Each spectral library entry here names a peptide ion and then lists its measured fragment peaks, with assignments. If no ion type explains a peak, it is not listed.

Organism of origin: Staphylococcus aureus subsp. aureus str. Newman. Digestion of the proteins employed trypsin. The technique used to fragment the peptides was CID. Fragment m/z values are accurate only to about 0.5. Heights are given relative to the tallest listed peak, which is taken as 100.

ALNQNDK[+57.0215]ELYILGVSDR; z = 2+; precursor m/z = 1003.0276
* 377.23|24 = y(3)
* 533.23|63 = y(5)
* 534.41|11 = y(5) iso1
* 646.39|100 = y(6)
* 647.45|24 = y(6) iso1
* 656.48|11 = b(6)
* 759.50|78 = y(7)
* 760.50|23 = y(7) iso1
* 790.18|12 = y(13)^2
* 911.33|62 = y(15)^2
* 922.52|74 = y(8)
* 923.53|27 = y(8) iso1
* 953.66|13 = b(8)-NH3
* 967.80|14 = y(16)^2
* 970.61|30 = b(8)
* 971.57|12 = b(8) iso1
* 1035.66|38 = y(9)
* 1036.65|28 = y(9) iso1
* 1066.59|11 = b(9)-NH3
* 1083.64|41 = b(9)
* 1084.68|16 = b(9) iso1
* 1164.74|53 = y(10)
* 1165.75|28 = y(10) iso1
* 1229.74|15 = b(10)-NH3
* 1246.65|56 = b(10)
* 1247.74|18 = b(10) iso1
* 1342.75|20 = b(11)-NH3
* 1349.78|41 = y(11)
* 1350.84|25 = y(11) iso1
* 1359.86|35 = b(11)
* 1360.73|27 = b(11) iso1
* 1464.93|30 = y(12)
* 1465.90|14 = y(12) iso1
* 1472.93|37 = b(12)
* 1473.85|16 = b(12) iso1
* 1578.96|25 = y(13)
* 1579.94|12 = y(13) iso1
* 1628.98|17 = b(14)
Match probability: 85%

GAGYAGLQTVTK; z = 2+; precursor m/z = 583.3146
* 186.17|11 = b(3)
* 349.14|24 = b(4)
* 420.21|22 = b(5)
* 448.22|16 = y(4)
* 491.02|18 = y(9)^2
* 519.49|13 = y(10)^2
* 574.48|100 = p-H2O^2
* 689.53|20 = y(6)
* 718.52|11 = b(8)
* 746.51|83 = y(7)
* 817.52|79 = y(8)
* 818.43|12 = y(8) iso1
* 900.57|9 = b(10)-H2O
* 980.56|57 = y(9)
* 1019.65|9 = b(11) or y(10)-H2O
Match probability: 99%

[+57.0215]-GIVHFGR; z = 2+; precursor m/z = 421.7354
* 175.21|2 = y(1)
* 200.09|51 = a(2)
* 228.12|28 = b(2)
* 232.15|5 = y(2)
* 258.69|7 = y(4)^2
* 308.32|24 = y(5)^2
* 327.21|8 = b(3)
* 364.74|5 = y(6)^2
* 379.23|19 = y(3)
* 380.35|2 = y(3) iso1
* 464.32|8 = b(4)
* 516.31|46 = y(4)
* 517.38|9 = y(4) iso1
* 611.35|3 = b(5)
* 615.37|100 = y(5)
* 616.36|15 = y(5) iso1
Match probability: 85%